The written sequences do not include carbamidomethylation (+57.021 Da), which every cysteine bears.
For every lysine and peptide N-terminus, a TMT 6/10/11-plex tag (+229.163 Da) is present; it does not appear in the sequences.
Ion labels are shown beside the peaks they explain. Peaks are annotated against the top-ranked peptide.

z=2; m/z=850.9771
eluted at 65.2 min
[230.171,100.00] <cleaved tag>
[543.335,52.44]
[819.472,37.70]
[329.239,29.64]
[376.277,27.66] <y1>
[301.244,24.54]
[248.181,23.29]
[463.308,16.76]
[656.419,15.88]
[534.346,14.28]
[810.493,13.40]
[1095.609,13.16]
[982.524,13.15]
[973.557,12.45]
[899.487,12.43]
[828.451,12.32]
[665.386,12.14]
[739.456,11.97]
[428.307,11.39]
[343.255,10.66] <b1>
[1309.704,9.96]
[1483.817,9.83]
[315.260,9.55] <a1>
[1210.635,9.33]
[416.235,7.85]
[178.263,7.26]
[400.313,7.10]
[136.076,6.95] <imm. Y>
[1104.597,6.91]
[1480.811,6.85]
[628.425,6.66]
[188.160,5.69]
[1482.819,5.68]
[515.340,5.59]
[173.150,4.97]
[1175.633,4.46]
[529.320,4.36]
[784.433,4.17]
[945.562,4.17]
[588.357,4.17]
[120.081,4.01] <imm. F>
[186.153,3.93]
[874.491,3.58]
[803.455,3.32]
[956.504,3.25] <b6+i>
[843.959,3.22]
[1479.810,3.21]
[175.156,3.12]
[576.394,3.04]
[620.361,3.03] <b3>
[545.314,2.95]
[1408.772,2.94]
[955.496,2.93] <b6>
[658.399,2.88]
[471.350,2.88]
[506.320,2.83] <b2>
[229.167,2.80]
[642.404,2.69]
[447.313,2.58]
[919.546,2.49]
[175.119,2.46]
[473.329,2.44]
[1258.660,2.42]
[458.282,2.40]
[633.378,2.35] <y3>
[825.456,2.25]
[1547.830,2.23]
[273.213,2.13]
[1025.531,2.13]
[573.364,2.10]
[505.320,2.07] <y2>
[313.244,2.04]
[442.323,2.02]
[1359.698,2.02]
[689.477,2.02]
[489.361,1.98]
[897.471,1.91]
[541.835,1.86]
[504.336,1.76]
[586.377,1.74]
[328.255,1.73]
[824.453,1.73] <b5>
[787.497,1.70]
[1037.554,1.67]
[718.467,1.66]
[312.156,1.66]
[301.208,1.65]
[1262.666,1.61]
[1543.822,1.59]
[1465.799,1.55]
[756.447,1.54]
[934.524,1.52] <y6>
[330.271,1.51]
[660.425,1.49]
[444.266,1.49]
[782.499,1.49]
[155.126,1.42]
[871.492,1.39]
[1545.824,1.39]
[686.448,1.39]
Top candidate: IYNFGMIQEK - good, 90%
Modified residues: only the fixed ones; Elemental formula: C73[13C]8H127N15[15N]2O20S; Calculated mass: 1699.9373 Da; Precursor error: +1.4 ppm; Share of listed intensity explained: 24%; Bond coverage: 9 of 9; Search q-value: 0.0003; Taxon: Cricetulus griseus; Neutral mass: 1699.940 Da

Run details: Taxon: Cricetulus griseus. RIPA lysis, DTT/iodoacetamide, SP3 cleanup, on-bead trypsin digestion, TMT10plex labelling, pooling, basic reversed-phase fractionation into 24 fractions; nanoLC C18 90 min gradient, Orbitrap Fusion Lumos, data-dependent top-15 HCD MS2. Recorded for this sample: tmt channels: CHO-K1-IgG cells, CHL-YN-IgG cells, lung tissue (triplicates); fraction: 24. Proteins were cut into peptides with trypsin. Spectra were recorded on Orbitrap Fusion Lumos using HCD fragmentation.